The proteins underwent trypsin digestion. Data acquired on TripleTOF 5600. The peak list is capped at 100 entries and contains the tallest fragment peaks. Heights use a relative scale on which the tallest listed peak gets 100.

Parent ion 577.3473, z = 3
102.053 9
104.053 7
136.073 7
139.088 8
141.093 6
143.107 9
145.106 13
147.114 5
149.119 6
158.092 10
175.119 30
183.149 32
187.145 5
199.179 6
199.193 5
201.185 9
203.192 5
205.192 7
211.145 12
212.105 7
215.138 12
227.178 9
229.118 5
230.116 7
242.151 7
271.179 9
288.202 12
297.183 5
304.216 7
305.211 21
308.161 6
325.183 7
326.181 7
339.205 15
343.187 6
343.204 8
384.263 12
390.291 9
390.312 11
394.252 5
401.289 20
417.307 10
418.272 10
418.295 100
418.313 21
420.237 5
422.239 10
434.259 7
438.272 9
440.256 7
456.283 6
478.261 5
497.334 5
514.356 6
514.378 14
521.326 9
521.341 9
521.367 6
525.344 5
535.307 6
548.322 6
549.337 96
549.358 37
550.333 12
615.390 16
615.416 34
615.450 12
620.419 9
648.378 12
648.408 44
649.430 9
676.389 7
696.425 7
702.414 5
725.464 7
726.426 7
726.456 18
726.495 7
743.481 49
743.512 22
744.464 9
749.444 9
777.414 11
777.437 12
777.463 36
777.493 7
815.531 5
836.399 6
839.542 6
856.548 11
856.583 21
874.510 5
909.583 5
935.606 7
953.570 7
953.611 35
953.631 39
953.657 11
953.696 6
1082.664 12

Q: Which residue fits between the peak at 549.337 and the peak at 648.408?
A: Spacing 99.071 -> valine (V), residue mass 99.068.

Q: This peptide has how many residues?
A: 12 amino acid residues.

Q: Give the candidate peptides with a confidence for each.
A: (itraq8)-LMVEPLQTILIR 99%

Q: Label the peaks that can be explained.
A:
m/z 104.053: Imm-M
m/z 158.092: y1-17
m/z 175.119: y1
m/z 183.149: internal PL-28
m/z 187.145: internal TI-28
m/z 211.145: internal PL
m/z 215.138: internal TI
m/z 229.118: internal VE
m/z 230.116: internal QT
m/z 242.151: internal LQ
m/z 271.179: y2-17
m/z 288.202: y2
m/z 305.211: intact tag
m/z 339.205: internal PLQ
m/z 384.263: y3-17
m/z 401.289: y3
m/z 418.295: b1
m/z 456.283: internal LQTI
m/z 514.378: y4
m/z 521.341: a2
m/z 549.337: b2
m/z 615.416: y5
m/z 620.419: a3
m/z 648.378: y11-17^2+
m/z 648.408: b3
m/z 725.464: y6-18
m/z 726.456: y6-17
m/z 743.481: y6
m/z 777.437: b4
m/z 839.542: y7-17
m/z 856.548: y7
m/z 874.510: b5
m/z 935.606: y8-18
m/z 953.611: y8
m/z 1082.664: y9

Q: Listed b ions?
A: b1, b2, b3, b4 and b5.

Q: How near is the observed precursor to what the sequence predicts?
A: m/z (calc) = 577.3566; error = -16.0 ppm.

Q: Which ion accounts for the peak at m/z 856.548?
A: The peak at m/z 856.548 is y7: the last 7 residues (LQTILIR), charge 1+.

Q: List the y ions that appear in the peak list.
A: y1, y2, y3, y4, y5, y6, y7, y8 and y9.